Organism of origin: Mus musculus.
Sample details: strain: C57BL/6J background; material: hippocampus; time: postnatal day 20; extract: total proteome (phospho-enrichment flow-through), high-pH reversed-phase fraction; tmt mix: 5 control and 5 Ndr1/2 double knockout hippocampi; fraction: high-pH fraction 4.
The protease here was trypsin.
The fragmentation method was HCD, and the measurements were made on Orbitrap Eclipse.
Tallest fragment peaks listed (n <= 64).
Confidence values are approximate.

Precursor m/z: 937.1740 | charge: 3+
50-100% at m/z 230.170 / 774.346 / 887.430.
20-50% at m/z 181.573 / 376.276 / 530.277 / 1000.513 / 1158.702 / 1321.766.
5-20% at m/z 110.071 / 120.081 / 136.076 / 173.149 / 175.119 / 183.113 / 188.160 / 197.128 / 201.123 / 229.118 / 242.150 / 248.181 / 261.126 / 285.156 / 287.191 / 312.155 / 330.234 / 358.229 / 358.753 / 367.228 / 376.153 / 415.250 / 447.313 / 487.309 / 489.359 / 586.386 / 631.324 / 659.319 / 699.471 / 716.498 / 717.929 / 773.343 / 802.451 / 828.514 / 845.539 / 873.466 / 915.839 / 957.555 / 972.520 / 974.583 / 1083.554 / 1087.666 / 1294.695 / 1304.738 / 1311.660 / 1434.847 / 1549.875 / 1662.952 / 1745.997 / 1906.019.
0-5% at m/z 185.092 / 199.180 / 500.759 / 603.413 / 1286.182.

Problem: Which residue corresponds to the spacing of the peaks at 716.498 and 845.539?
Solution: Here the gap is 129.041, a match for glutamate (E) with its residue mass of 129.043.

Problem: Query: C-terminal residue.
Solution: K = lysine.

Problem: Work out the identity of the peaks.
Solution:
| m/z | ion |
|---|---|
| 376.276 | y1 |
| 447.313 | y2 |
| 603.413 | y3 |
| 716.498 | y4 |
| 358.753 | y4 2+ |
| 845.539 | y5 |
| 974.583 | y6 |
| 1087.666 | y7 |
| 1158.702 | y8 |
| 1321.766 | y9 |
| 1434.847 | y10 |
| 717.929 | y10 2+ |
| 1549.875 | y11 |
| 1662.952 | y12 |
| 287.191 | b1 |
| 358.229 | b2 |
| 415.250 | b3 |
| 530.277 | b4 |
| 659.319 | b5 |
| 774.346 | b6 |
| 887.430 | b7 |
| 1000.513 | b8 |
| 586.386 | y3-NH3 |
| 699.471 | y4-NH3 |
| 828.514 | y5-NH3 |
| 957.555 | y6-NH3 |
| 1304.738 | y9-NH3 |
| 1745.997 | y13-CH4SO |
| 1083.554 | b9-CH4SO |
| 1311.660 | b11-CH4SO |
| 330.234 | a2 |
| 631.324 | a5 |
| 972.520 | a8 |
| 915.839 | precursor-CH4SO 3+ |
| 201.123 | DL-CO internal |
| 229.118 | DL internal |
| 261.126 | IM[Oxidation] internal |
| 376.153 | M[Oxidation]LD internal |
| 136.076 | immonium Y |
| 230.170 | whole tag |

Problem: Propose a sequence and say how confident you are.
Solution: [TMT6plex]-GAGDEDLIM[Oxidation]LDIYAIEELRAK[TMT6plex] (secure)

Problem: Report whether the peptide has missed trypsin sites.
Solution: The missed-cleavage count is 1, with no cut after R19.

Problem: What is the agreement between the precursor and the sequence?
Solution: Calculated m/z 937.1734 implies an error of +0.6 ppm.

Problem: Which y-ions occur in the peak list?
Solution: y1, y2, y3, y4, y5, y6, y7, y8, y9, y10, y11 and y12.

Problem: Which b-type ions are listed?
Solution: b1, b2, b3, b4, b5, b6, b7 and b8.